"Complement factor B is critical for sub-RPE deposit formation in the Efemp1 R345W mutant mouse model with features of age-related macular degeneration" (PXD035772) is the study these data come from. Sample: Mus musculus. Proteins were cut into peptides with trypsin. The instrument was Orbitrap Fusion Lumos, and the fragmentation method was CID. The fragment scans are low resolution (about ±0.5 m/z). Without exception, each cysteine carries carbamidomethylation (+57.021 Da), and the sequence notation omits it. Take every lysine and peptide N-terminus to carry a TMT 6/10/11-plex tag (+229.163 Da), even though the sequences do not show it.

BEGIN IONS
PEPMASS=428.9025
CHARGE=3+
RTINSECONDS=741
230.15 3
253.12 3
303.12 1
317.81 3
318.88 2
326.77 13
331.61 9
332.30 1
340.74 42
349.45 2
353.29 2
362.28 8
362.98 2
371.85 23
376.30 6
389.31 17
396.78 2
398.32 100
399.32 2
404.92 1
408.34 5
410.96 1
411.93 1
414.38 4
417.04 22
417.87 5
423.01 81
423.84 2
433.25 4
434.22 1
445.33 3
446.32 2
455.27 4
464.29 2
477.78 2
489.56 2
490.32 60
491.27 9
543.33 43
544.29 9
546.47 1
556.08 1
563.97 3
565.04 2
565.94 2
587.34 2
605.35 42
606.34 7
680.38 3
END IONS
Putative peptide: TPN(+0.98)HDGGK
Chance of being right: 95%
Chemical formula: C49[13C]8H91N13[15N]2O18; Error: -1.5 ppm; Bonds covered: 5 of 7; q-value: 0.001; Protein: Neural cell adhesion molecule 1 (Ncam1, P13595); Residues: 788-795; Observed mass: 1283.686 Da; Residues the ladder does not order: T1-N3
Matched peaks: {"b5^2+": 398.32, "parent-H2O^3+": 423.01, "y3": 490.32, "b3": 543.33, "y4": 605.35, "b4^2+": 340.74, "y5^2+": 371.85, "b5-H2O^2+": 389.31, "y3 iso1": 491.27, "b3 iso1": 544.29, "b4-H2O^2+": 331.61, "y4 iso1": 606.34, "y1": 376.30, "y2": 433.25, "b7^2+": 455.27, "b4": 680.38, "y4-H2O": 587.34, "y2 iso1": 434.22}